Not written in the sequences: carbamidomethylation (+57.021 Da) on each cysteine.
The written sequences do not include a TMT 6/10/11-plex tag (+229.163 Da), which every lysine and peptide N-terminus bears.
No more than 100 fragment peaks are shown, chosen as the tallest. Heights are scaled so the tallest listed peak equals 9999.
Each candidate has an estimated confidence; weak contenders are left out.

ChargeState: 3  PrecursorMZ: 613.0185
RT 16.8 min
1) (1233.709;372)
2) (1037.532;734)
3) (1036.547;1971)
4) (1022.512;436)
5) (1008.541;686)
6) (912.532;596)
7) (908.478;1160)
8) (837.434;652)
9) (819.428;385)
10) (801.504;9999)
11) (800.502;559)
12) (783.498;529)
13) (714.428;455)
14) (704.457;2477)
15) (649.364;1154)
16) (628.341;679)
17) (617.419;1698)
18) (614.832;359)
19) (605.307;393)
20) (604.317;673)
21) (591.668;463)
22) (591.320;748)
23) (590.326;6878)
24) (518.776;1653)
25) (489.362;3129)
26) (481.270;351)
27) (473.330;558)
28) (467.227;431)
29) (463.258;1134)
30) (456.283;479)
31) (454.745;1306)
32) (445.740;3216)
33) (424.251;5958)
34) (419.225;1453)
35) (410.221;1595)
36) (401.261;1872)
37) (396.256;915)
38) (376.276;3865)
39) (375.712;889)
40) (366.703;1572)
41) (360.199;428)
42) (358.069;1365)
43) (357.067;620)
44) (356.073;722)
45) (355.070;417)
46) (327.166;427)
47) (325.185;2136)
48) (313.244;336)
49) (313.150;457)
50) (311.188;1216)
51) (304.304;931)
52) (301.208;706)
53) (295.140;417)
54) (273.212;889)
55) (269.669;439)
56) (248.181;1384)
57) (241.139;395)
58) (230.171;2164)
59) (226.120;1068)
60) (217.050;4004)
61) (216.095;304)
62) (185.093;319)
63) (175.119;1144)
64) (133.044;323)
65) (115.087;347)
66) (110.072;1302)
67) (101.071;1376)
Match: GHPQTSAQPSQLK
Conf.: confident, 99%
Calculated monoisotopic mass: 1836.0259 Da
Explained intensity: 65%
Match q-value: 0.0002
Protein: Zinc finger protein 608 (Zfp608, D3ZNA1)
Residues: 977-989
Measured neutral mass: 1836.034 Da
Assigned peaks: [(801.504, "y5"), (424.251, "b2"), (376.276, "y1"), (445.740, "b7-H2O++"), (489.362, "y2"), (704.457, "y4"), (230.171, "tag ion"), (325.185, "b4++"), (1036.547, "b8"), (401.261, "y5++"), (617.419, "y3"), (518.776, "b8++"), (410.221, "b6-H2O++"), (366.703, "b5-H2O++"), (419.225, "b6++"), (101.071, "imm Q"), (454.745, "b7++"), (110.072, "imm H"), (908.478, "b7"), (649.364, "b4"), (226.120, "PQ internal"), (396.256, "a2"), (375.712, "b5++"), (1008.541, "a8"), (837.434, "b6"), (912.532, "y6-NH3"), (783.498, "y5-H2O"), (456.283, "y6-H2O++"), (313.150, "QPS internal"), (327.166, "PQT internal"), (295.140, "QPS-H2O internal"), (819.428, "b6-H2O"), (185.093, "PS internal")]

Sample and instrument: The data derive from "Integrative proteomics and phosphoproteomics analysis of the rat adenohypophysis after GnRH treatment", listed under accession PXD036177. In terms of species, the sample is from Rattus norvegicus. Sample conditions: material: adenohypophysis; multiplexed conditions: negative control and GnRH (gonadorelin) treated. The protease here was trypsin. Peptides were fragmented with HCD and the spectra were recorded on Q Exactive HF.